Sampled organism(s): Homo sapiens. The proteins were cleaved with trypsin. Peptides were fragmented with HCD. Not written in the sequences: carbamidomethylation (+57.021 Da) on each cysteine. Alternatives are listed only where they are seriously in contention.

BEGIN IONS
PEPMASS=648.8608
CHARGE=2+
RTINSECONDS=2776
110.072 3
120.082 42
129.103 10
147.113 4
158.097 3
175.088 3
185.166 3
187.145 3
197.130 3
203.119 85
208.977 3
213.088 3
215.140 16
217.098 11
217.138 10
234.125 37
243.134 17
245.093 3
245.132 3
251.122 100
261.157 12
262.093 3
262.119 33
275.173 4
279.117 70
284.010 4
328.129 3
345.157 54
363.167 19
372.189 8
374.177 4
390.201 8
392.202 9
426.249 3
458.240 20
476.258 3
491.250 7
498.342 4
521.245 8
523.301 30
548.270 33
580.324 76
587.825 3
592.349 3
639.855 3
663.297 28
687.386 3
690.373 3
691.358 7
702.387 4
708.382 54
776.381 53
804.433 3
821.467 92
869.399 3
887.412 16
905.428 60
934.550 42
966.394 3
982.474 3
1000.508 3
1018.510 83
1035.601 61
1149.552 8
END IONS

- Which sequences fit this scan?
  NFTILQGPPGPR (confidence 99%)

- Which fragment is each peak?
  821.467 [y8]; 580.324 [y6]; 1035.601 [y10]; 708.382 [y7]; 345.157 [b3-H2O]; 934.550 [y9]; 120.082 [imm(F)]; 234.125 [a2]; 262.119 [b2]; 523.301 [y5]; 458.240 [b4-H2O]; 363.167 [b3]; 215.140 [TI internal]; 691.358 [y7-NH3]; 245.093 [b2-NH3]; 187.145 [TI-CO internal]; 804.433 [y8-NH3]; 639.855 [precursor-H2O++]; 476.258 [b4]; 426.249 [y4]; 197.130 [TI-H2O internal]

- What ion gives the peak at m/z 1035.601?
  The ion y10 accounts for m/z 1035.601: the last 10 residues (TILQGPPGPR), charge 1+.